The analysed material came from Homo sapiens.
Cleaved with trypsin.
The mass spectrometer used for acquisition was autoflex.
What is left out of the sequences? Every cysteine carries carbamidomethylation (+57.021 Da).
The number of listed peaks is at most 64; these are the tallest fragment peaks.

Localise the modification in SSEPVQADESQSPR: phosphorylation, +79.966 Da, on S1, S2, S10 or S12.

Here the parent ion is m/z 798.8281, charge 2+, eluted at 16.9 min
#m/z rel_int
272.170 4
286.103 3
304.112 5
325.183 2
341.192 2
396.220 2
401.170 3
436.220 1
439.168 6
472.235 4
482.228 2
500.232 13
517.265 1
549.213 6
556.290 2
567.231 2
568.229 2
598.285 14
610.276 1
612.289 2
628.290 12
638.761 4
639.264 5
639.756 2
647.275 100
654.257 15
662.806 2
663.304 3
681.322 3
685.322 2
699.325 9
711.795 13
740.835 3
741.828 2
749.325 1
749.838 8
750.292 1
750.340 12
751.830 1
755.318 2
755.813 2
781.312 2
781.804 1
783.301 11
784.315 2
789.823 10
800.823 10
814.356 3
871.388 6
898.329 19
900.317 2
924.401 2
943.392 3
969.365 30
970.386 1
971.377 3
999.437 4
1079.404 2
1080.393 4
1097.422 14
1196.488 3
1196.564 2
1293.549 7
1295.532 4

S12 is the site: SSEPVQADESQS[Phospho]PR. There is a fit between y3 at 439.168 and y4 at 567.231 and S12, and none between y3 at 439.168 and y4 at 567.231 and S10. S12 accounts for y11(2+) at 647.275, y7 at 898.329 and y8 at 969.365, which S2 cannot do. On the basis of y11(2+) at 647.275, y7 at 898.329 and y8 at 969.365, the site that fits is S12, not S1.

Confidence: near certain
What each peak is:
- y2, 272.17
- b3-H2O, 286.10
- b3, 304.11
- int(PVQ), 325.18
- y3-H3PO4, 341.19
- int(PVQA), 396.22
- b4, 401.17
- y3, 439.17
- a5, 472.24
- b5-H2O, 482.23
- b5, 500.23
- y9(2+), 549.21
- y4, 567.23
- y11-H3PO4(2+), 598.29
- b6-H2O, 610.28
- b6, 628.29
- y11-NH3(2+), 638.76
- y11-NH3(2+) iso1, 639.26
- y11(2+), 647.28
- y5, 654.26
- y12-H3PO4(2+), 662.81
- y12-H3PO4(2+) iso1, 663.30
- b7-H2O, 681.32
- y6-H3PO4, 685.32
- b7, 699.33
- y12(2+), 711.80
- precursor-H3PO4(2+), 749.84
- precursor-H3PO4(2+) iso1, 750.34
- y13(2+), 755.32
- y13(2+) iso1, 755.81
- y6, 783.30
- precursor-H2O(2+), 789.82
- b8, 814.36
- y8-H3PO4, 871.39
- y7, 898.33
- b9, 943.39
- y8, 969.37
- y9-H3PO4, 999.44
- y9-H2O, 1079.40
- y9-NH3, 1080.39
- y9, 1097.42
- y10, 1196.49
- y11, 1293.55